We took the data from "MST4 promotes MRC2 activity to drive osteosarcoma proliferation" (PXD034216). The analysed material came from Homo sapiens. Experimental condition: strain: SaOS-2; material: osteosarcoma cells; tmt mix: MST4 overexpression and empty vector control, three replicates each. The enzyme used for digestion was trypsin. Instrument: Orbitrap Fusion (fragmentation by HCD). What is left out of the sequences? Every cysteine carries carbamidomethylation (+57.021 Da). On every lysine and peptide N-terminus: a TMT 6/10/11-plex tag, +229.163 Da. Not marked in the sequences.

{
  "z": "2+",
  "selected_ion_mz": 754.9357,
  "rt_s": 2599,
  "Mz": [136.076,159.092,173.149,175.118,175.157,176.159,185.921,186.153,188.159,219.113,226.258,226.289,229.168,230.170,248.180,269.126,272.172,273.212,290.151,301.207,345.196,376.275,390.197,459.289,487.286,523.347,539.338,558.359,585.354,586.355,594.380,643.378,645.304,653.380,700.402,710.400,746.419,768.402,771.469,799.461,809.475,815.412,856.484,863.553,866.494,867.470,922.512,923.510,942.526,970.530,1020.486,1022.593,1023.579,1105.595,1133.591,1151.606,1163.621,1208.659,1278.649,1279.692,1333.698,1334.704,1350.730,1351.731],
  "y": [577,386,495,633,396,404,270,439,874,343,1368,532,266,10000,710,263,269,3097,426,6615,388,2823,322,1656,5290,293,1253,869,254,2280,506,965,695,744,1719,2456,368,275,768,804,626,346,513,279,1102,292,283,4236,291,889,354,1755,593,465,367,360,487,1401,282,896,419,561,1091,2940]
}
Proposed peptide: AWVGGVGNYK (high, 99%)
Modified residues: only the fixed ones; Chemical formula: C65[13C]8H111N15[15N]2O17; Theoretical neutral mass: 1507.8553 Da; Intensity explained: 73%; Bond coverage: 9 of 9; Source protein: Branched-chain-amino-acid aminotransferase, mitochondrial (BCAT2, O15382); Position in protein: 220-229; Residues the ladder does not order: none
Explained peaks: imm(Y) = 136.076, imm(W) = 159.092, intact tag = 230.170, a(1) = 273.212, b(1) = 301.207, y(1) = 376.275, a(2) = 459.289, b(2) = 487.286, y(2) = 539.338, a(3) = 558.359, b(3) = 586.355, b(4) = 643.378, y(3) = 653.380, b(5) = 700.402, y(4) = 710.400, precursor-NH3^2+ = 746.419, a(6) = 771.469, b(6) = 799.461, y(5) = 809.475, b(7) = 856.484, y(6) = 866.494, y(7) = 923.510, b(8) = 970.530, y(8) = 1022.593, a(9) = 1105.595, b(9) = 1133.591, y(9) = 1208.659